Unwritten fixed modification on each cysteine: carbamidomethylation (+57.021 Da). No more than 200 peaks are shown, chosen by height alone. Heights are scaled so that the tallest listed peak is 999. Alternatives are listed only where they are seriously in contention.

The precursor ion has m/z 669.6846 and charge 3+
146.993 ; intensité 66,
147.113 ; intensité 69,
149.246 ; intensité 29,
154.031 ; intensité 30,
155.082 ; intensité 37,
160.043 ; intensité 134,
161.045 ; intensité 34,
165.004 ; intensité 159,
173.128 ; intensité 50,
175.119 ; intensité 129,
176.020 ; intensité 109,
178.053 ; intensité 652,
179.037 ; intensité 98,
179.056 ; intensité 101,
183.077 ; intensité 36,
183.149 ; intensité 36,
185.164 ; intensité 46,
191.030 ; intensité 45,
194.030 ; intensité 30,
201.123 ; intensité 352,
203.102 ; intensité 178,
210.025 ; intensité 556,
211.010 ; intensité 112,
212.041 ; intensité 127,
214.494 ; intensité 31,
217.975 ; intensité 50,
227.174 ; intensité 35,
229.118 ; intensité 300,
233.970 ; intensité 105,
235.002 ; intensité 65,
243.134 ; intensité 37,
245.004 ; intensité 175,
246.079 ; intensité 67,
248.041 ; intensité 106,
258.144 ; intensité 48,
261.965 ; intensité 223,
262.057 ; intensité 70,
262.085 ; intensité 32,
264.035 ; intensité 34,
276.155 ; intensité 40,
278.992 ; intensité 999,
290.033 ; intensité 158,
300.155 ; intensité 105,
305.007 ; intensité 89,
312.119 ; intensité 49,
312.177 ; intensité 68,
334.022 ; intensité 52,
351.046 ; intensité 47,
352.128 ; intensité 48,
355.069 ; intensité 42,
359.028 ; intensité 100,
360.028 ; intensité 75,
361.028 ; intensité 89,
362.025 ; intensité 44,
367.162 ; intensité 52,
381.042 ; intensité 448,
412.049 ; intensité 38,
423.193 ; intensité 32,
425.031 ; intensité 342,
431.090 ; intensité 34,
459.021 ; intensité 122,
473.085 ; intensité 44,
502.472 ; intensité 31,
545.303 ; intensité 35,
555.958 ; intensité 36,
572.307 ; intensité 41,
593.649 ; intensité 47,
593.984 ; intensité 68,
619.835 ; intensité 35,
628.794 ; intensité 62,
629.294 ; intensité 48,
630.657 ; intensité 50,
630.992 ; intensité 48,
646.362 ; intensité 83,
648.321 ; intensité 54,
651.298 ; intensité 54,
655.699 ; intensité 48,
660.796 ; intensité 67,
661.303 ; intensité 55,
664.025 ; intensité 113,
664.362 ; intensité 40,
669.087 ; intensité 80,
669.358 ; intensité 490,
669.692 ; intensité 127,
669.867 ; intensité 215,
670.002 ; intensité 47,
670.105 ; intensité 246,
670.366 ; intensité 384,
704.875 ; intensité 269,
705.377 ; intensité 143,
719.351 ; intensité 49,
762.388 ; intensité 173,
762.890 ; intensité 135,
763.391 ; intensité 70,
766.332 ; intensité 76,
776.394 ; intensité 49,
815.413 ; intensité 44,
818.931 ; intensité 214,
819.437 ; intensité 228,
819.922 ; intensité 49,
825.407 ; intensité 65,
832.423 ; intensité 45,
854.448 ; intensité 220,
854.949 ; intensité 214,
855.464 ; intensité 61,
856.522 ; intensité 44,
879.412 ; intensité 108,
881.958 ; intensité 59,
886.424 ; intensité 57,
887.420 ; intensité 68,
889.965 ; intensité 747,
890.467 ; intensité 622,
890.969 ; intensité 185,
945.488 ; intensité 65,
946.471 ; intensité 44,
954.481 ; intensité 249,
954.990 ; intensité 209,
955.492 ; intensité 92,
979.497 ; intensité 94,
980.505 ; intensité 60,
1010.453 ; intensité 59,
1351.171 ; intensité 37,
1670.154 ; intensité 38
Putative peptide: VEAALDSRKNYNWAITR
Certainty: 99%
Other contenders: -
PTMs: none; Elemental formula: C88H139N27O27; Calculated mass: 2006.0334 Da; Error: -0.7 ppm; Bond coverage: 8 of 16; Protein's organism: Homo sapiens; Neutral mass: 2006.032 Da
Annotated peaks: 889.97 = y15 2+; 890.47 = y15 2+ isotope; 201.12 = a2; 229.12 = b2; 704.88 = y11 2+; 954.48 = y16 2+; 819.44 = y13 2+ isotope; 854.45 = y14 2+; 818.93 = y13 2+; 854.95 = y14 2+ isotope; 954.99 = y16 2+ isotope; 890.97 = y15 2+ 2nd isotope; 762.39 = y12 2+; 705.38 = y11 2+ isotope; 762.89 = y12 2+ isotope; 175.12 = y1; 300.16 = b3; 955.49 = y16 2+ 2nd isotope; 646.36 = y5; 763.39 = y12 2+ 2nd isotope; 593.98 = y15 3+ isotope; 825.41 = b8-NH3; 945.49 = y16-H2O 2+; 593.65 = y15 3+

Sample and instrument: The study's record names Homo sapiens and Mus musculus. Proteins were cut into peptides with trypsin. Run on Q Exactive.